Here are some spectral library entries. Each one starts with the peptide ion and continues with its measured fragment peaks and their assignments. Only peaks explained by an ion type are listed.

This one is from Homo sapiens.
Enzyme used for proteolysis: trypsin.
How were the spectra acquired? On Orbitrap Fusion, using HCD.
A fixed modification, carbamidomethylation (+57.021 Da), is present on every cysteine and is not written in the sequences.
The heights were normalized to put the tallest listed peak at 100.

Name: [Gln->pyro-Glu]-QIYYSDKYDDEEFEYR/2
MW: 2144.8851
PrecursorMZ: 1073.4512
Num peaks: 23
102.055 12 imm E
120.081 6 imm F
136.076 100 imm Y
175.119 10 y1
241.082 14 internal EE-H2O
244.129 4 internal DK
245.077 6 internal DE
259.093 13 internal EE
299.139 9 internal YY-CO
321.156 5 y2-NH3
327.134 6 internal YY
338.183 15 y2
374.120 5 internal DEE
388.188 10 b3
614.295 6 y4
743.340 5 y5
872.378 19 y6
987.402 17 y7
1102.432 20 y8
1265.494 34 y9
1393.597 9 y10
1508.604 6 y11
1595.644 8 y12
ID confidence: 99%

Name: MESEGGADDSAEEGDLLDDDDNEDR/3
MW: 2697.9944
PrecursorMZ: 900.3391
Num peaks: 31
261.090 4 b2
290.146 6 y2
302.098 5 internal ADD
477.165 8 b4
533.234 5 y4
553.716 16 y9(2+)
610.258 7 y10(2+)
648.260 7 y5
662.246 9 b7
696.283 6 y12(2+)
760.803 7 y13(2+)
763.285 12 y6
777.273 7 b8
825.324 5 y14(2+)
878.312 25 y7
892.300 7 b9
894.334 4 precursor-H2O(3+)
894.669 7 precursor-NH3(3+)
975.330 7 y8-H2O
979.333 6 b10
993.340 100 y8
1032.360 4 b11-H2O
1050.369 11 b11
1089.407 4 y9-NH3
1106.424 46 y9
1179.411 16 b12
1219.508 6 y10
1308.456 6 b13
1391.557 5 y12
1480.504 22 b15
1593.583 6 b16
ID confidence: 99%

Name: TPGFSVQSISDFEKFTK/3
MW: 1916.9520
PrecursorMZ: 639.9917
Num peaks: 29
101.071 11 imm Q
120.081 40 imm F
129.102 24 y1-H2O
147.113 13 y1
159.113 11 internal SV-CO
171.113 27 a2
187.108 17 internal SV
199.108 17 b2
395.231 10 y3
400.221 10 y6(2+)
501.251 21 y8(2+)
523.326 13 y4
571.290 12 b6-H2O
589.298 14 b6
606.311 34 y16(3+)
606.643 45 y16(3+) M+1
652.367 13 y5
656.829 14 y11-NH3(2+)
717.357 20 b7
758.392 12 y13(2+)
786.377 29 b8-H2O
799.436 22 y6
804.389 20 b8
860.434 21 y15(2+)
860.933 25 y15(2+) M+1
914.463 23 y7
1001.495 100 y8
1114.576 13 y9
1201.610 20 y10
ID confidence: 99%